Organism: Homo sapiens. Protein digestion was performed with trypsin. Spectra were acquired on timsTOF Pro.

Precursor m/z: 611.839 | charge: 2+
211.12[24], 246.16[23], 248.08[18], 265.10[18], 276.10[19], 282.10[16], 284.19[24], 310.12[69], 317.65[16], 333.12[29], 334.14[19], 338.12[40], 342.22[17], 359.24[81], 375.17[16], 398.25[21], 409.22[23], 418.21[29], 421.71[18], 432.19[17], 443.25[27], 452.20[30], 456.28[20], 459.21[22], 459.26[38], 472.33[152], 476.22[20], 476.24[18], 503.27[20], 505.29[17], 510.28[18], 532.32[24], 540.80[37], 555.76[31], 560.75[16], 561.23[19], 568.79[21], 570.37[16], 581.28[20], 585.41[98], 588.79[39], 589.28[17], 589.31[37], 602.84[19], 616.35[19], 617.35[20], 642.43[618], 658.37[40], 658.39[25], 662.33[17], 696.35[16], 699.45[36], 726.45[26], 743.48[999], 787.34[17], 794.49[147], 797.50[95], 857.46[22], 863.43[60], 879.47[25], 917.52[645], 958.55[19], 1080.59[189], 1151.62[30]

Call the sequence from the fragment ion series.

For precursor m/z 611.839 and charge 2+: neutral mass 1221.663 Da.

Reading the y ions from the C-terminus, with water plus a proton (19.018) as the start:
y2 246.16: +227.14 = tentatively A + R, or L/I + N, or Q + V, order unknown
y3 359.24: +113.08 = L/I
y4 472.33: +113.09 = L/I
y5 585.41: +113.08 = L/I
y6 642.43: +57.02 = G
y7 743.48: +101.05 = T
y8 917.52: +174.04 = C(+71.04)
y9 1080.59: +163.07 = Y
y10 1151.62: +71.03 = A
Intact peptide (MH+) less the final y ion: 71.05 = A

Partial sequence: AAYC(pam)TGLLL<227.14>. Any L could be I.

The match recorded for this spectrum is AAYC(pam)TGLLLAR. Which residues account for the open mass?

- AR: calculated 227.138, observed 227.14
Peptide mass: 1221.654 Da (calculated).

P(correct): 99%
Ions assigned:
246.16 → y2
276.10 → int C(pam)T
284.19 → int GLL
310.12 → int YC(pam)-CO
333.12 → int C(pam)TG
338.12 → int YC(pam)
342.22 → y3-NH3
359.24 → y3
459.26 → y8^2
472.33 → y4
540.80 → y9^2
585.41 → y5
602.84 → precursor-H2O^2
642.43 → y6
726.45 → y7-NH3
743.48 → y7
917.52 → y8
1080.59 → y9
1151.62 → y10